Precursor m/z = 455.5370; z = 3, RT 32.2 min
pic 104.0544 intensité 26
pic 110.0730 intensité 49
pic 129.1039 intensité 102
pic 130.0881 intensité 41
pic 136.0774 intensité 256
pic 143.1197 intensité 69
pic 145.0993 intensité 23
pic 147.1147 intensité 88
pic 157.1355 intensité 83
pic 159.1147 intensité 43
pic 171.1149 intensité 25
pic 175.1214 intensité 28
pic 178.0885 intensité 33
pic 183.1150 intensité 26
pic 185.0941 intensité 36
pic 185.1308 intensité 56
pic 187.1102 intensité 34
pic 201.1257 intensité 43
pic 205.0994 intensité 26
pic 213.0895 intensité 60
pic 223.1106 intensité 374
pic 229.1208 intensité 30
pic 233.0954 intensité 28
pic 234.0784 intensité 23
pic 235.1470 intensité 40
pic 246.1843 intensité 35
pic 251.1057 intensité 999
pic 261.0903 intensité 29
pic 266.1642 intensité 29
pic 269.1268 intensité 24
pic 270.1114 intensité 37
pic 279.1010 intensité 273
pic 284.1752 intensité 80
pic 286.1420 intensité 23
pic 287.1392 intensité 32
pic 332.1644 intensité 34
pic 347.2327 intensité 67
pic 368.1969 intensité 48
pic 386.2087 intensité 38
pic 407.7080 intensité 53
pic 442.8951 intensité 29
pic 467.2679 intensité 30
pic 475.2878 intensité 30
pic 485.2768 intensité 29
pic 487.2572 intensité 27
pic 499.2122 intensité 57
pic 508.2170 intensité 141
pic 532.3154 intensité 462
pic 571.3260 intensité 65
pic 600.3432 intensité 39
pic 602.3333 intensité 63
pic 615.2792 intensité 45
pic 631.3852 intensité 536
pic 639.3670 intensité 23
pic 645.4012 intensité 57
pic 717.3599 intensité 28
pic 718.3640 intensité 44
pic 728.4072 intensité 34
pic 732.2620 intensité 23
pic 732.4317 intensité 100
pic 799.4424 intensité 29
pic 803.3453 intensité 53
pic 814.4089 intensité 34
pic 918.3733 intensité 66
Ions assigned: 147.11 y1 +K | 284.18 y2 +H | 615.28 y5 +SED | 803.35 y7 +GM | 918.37 y8 +D | 508.22 y9^2 +P | 251.11 b2 +SY | 129.10 y1-H2O | 130.09 y1-NH3 | 266.16 y2-H2O | 499.21 y9-H2O^2 | 233.10 b2-H2O | 332.16 b3-H2O | 223.11 a2 | 185.09 internal-PD-CO | 213.09 internal-PD | 270.11 internal-PDG | 104.05 immonium M | 110.07 immonium H | 136.08 immonium Y
Assignment: SYVPDGMSEDHK (confident, 99%)
Elemental formula: C57H85N15O22S
Calculated mass: 1363.5714 Da
Mass error: +13.0 ppm
Taxon: Leuconostoc gasicomitatum
Observed mass: 1363.589 Da
Stretches of unproven order: S1-Y2, G6-M7, S8-D10

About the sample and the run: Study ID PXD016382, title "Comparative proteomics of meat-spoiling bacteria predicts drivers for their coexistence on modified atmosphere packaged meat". Sample details: material: bacterial cells; medium: meat simulation medium; time: exponential growth phase. The proteins underwent trypsin digestion. Fragmentation was carried out by HCD, with Q Exactive HF-X as the instrument.